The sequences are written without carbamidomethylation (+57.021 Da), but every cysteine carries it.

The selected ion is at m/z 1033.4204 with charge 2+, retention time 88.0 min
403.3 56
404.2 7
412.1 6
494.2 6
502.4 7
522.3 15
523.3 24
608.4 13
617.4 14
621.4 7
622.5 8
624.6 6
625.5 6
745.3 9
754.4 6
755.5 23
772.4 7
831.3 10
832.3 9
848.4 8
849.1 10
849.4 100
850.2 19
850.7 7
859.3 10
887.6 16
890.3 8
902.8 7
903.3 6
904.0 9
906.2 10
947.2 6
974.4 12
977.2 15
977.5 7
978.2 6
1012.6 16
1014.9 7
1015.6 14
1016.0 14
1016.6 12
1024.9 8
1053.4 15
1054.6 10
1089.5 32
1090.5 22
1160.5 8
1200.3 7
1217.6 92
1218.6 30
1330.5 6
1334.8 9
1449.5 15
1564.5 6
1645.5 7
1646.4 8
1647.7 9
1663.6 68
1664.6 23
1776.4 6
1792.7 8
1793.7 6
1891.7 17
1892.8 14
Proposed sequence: [Acetyl]-MMDSDNLGADDNQDVEVR (prob. 0.99)
Mods: acetylation on the N-terminus | Molecular formula: C80H128N24O36S2 | Theoretical neutral mass: 2064.8364 Da | Matched intensity: 62% | Backbone bonds with an ion: 13 of 17 | From protein: Attractin/MKLN-like beta-propeller domain-containing protein (AB1Y20_010419, A0AB34IQQ6) | Organism: Prymnesium parvum | Measured neutral mass: 2064.826 Da
Marked peaks:
849.4	b(7)
1217.6	y(11)
1663.6	b(15)
403.3	y(3)
1089.5	y(9)
1218.6	y(11) isotope
1664.6	b(15) isotope
1090.5	y(9) isotope
1891.7	b(17)
1449.5	b(13)
977.2	b(9)
1892.8	y(17)
617.4	y(5)
974.4	y(8)
859.3	y(7)
831.3	b(7)-18
906.2	b(8)
745.3	y(6)
1646.4	b(15)-18 isotope
1160.5	y(10)
1792.7	b(16)
502.4	y(4)
404.2	y(3) isotope
1645.5	b(15)-18
1330.5	y(12)
1793.7	b(16) isotope
1564.5	b(14)

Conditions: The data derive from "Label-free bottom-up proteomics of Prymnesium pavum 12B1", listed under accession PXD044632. Source species: Prymnesium parvum. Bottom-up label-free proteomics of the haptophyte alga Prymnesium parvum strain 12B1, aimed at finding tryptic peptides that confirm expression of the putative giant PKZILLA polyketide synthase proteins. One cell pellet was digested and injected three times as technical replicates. The sample: strain: 12B1; material: lyophilized cell pellet; extract: tryptic peptides (urea/SDS lysate). Digested with trypsin. The fragmentation method was CID, and the measurements were made on Orbitrap Fusion. The fragment scans are low resolution (about ±0.5 m/z).